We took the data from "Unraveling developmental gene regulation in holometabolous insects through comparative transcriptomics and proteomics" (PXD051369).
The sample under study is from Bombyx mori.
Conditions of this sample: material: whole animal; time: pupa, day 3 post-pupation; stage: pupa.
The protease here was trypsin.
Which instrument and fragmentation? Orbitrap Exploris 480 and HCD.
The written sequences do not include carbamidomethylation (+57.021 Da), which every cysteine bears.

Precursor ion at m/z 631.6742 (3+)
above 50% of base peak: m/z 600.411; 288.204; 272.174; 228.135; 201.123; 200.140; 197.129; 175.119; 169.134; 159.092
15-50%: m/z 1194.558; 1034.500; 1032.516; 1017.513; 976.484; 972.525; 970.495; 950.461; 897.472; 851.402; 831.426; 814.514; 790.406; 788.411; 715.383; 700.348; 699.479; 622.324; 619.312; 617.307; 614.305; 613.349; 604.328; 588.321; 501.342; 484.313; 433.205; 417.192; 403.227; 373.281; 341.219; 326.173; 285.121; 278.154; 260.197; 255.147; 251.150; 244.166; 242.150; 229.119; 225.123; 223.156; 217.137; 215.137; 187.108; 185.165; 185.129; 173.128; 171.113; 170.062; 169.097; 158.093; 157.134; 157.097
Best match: VGINHTVNDEDVVQLIK
Estimated confidence: 99%
Chemical formula: C82H137N23O28
Calculated mass: 1892.0003 Da
Bond coverage: 10 of 16
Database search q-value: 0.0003
Taxon: Bombyx mori
Precursor neutral mass: 1892.001 Da
Peaks accounted for:
260.197,y_2+
373.281,y_3+
501.342,y_4+
600.411,y_5+
699.479,y_6+
814.514,y_7+
897.472,y_16++
157.097,b_2+
622.324,b_6+
950.461,b_9+
1194.558,b_11+
484.313,y_4-NH3+
604.328,b_6-H2O+